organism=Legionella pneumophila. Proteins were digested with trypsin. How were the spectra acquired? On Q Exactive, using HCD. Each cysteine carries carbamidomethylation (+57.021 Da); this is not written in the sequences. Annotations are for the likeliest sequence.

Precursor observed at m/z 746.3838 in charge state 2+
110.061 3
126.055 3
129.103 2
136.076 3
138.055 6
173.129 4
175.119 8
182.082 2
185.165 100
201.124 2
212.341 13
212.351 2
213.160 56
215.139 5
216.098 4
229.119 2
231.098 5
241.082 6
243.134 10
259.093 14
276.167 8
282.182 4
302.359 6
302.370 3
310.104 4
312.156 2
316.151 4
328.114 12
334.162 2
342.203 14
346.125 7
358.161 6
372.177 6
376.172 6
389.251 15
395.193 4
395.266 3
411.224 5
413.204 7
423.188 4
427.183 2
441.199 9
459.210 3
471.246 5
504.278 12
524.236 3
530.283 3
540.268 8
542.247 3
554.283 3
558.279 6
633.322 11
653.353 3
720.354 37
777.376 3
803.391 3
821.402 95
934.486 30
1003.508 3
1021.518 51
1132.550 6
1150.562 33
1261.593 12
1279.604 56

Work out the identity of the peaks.
175.119 [y1], 276.167 [y2], 389.251 [y3], 504.278 [y4], 633.322 [y5], 720.354 [y6], 821.402 [y7], 934.486 [y8], 1021.518 [y9], 1150.562 [y10], 1279.604 [y11], 213.160 [b2], 342.203 [b3], 471.246 [b4], 558.279 [b5], 803.391 [y7-H2O], 1003.508 [y9-H2O], 1132.550 [y10-H2O], 1261.593 [y11-H2O], 540.268 [b5-H2O], 653.353 [b6-H2O], 185.165 [a2], 530.283 [a5], 173.129 [int. SI-CO], 201.124 [int. SI], 215.139 [int. IT], 229.119 [int. DI], 231.098 [int. EE-CO], 241.082 [int. EE-H2O], 243.134 [int. IE], 259.093 [int. EE], 328.114 [int. EES-H2O], 346.125 [int. EES], 358.161 [int. EDI], 372.177 [int. IEE], 459.210 [int. IEES]

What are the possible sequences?
VIEESITSEDITR 99%